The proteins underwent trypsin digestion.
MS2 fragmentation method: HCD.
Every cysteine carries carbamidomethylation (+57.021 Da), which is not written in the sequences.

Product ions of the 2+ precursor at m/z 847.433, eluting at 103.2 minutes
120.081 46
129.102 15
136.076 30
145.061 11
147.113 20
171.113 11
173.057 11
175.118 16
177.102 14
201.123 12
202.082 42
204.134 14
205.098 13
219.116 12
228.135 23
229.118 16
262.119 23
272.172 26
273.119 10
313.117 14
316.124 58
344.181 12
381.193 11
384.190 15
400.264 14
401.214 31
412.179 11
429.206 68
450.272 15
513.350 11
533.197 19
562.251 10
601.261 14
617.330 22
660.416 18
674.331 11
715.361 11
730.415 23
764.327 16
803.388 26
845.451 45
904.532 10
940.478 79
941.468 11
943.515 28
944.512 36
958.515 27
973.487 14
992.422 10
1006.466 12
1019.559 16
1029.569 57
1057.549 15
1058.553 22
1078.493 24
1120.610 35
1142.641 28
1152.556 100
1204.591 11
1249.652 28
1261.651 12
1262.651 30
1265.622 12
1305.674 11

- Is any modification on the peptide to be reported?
  No, there is none to report.

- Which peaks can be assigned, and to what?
  * 1152.556 = y9
* 940.478 = y7
* 429.206 = b4
* 316.124 = b3
* 202.082 = b2
* 401.214 = a4
* 136.076 = imm(Y)
* 147.113 = y1
* 764.327 = internal PDPQYY
* 129.102 = y1-H2O
* 601.261 = internal PDPQY
* 1265.622 = y10
* 715.361 = y5
* 412.179 = b4-NH3

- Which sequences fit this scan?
  SNNLIPDPQYYLEK (90%)

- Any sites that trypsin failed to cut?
  Missed cleavages: none.

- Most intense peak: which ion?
  m/z 1152.556, ion y9, the last 9 residues (PDPQYYLEK), charge 1+.